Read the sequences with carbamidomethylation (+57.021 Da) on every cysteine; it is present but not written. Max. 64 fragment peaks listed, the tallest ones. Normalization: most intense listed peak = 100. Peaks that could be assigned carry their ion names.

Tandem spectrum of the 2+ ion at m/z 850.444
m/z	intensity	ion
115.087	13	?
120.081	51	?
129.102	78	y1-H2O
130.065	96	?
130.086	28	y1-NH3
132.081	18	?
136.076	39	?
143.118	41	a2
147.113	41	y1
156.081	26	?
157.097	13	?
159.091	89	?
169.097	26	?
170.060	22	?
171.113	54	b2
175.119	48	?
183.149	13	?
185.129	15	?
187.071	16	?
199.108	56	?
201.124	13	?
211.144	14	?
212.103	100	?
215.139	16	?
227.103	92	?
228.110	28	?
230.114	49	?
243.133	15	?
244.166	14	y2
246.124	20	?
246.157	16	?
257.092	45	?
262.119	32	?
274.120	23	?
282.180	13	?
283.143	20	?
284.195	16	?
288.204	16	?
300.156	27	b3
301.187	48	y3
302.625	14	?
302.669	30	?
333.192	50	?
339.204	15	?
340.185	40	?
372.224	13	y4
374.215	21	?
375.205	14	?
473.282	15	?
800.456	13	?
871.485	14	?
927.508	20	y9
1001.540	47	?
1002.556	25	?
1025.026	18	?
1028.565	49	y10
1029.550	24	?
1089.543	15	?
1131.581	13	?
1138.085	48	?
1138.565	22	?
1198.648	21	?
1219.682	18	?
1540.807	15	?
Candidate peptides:
  IGEDSGLTEEILAAGPK: firm, 99%
Molecular formula: C73H122N18O28
Theoretical neutral mass: 1698.8676 Da
Explained intensity: 21%
Bond coverage: 8 of 16
Source protein: phosphoenolpyruvate carboxykinase (ATP) (LOC100830661, I1H7B8)
Position in protein: 646-662
Stretches of unproven order: I1-G2, D4-L7, E9-A13

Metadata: The material is from Brachypodium distachyon. Recorded for this sample: material: leaf; health: healthy; extract: co-immunoprecipitation eluate, in-gel trypsin digest. The peptides result from digestion with trypsin. Spectra were acquired by HCD fragmentation; the instrument was Q Exactive HF.